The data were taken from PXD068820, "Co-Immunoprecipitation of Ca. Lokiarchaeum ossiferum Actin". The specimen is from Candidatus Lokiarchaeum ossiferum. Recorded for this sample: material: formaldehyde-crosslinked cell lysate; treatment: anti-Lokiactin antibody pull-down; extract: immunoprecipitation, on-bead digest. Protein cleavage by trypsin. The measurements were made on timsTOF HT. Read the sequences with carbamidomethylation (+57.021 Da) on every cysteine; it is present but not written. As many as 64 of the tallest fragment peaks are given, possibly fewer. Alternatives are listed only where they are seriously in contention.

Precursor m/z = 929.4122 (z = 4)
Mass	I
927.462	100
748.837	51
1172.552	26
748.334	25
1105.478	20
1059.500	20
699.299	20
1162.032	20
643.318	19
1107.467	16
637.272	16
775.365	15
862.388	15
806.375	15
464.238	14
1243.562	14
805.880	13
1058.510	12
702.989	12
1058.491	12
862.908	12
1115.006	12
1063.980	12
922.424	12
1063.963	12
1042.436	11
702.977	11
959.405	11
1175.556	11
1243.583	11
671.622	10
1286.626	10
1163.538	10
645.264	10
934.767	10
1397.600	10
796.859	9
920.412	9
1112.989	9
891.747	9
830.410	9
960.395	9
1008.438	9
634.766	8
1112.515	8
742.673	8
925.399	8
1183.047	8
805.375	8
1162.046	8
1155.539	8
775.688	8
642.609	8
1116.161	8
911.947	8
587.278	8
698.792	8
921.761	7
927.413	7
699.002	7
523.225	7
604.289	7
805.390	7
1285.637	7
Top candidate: M(+15.99)YFLTAHHCGMGTASTAASIVVYWNYQNSTCR selected as M+1
Probability: 50%
Neutral mass: 3713.620 Da (M+1 peak)
Identified fragments: 523.225: y4, 637.272: y5, 1042.436: y8, 1112.515: b21²⁺, 1162.032: b22²⁺, 1243.562: b23²⁺, 922.424: y15-NH3²⁺, 862.388: b7-H2O